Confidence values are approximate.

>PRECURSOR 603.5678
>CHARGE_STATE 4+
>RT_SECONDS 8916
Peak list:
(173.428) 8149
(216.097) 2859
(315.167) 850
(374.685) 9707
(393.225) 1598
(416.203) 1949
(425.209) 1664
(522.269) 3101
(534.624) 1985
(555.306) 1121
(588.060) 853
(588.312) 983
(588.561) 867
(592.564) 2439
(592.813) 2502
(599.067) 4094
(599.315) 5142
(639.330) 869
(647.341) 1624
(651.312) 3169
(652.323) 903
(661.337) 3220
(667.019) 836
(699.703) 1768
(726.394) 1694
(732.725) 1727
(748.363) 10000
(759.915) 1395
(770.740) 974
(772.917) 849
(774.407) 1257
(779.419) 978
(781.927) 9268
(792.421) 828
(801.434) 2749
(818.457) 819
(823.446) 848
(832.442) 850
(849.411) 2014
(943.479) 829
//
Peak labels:
m/z 393.225: y3+ +FAR
m/z 522.269: y4+ +E
m/z 651.312: y5+ +E
m/z 748.363: y6+ +P
m/z 374.685: y6++
m/z 849.411: y7+ +T
m/z 425.209: y7++
m/z 699.703: y19+++
m/z 732.725: y20+++ +V
m/z 770.740: y21+++ +N
m/z 216.097: b2+ +TN
m/z 315.167: b3+ +V
m/z 781.927: b15++
m/z 416.203: y7-H2O++
m/z 772.917: b15-H2O++
m/z 823.446: b16-H2O++
m/z 599.067: precursor-H2O++++
m/z 599.315: precursor-NH3++++
Top hit: TNVVLATLAGLTELKTPEEFAR with a calcium ion in place of two protons (+37.947 Da) (unlocalised), about even, 40%
Precursor neutral mass: 2410.242 Da

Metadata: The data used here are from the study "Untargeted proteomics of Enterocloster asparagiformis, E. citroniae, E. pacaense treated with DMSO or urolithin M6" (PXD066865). Sample conditions: material: cell lysate; treatment: vehicle (DMSO); time: 4 h. Digestion: trypsin. Recorded on Orbitrap Fusion.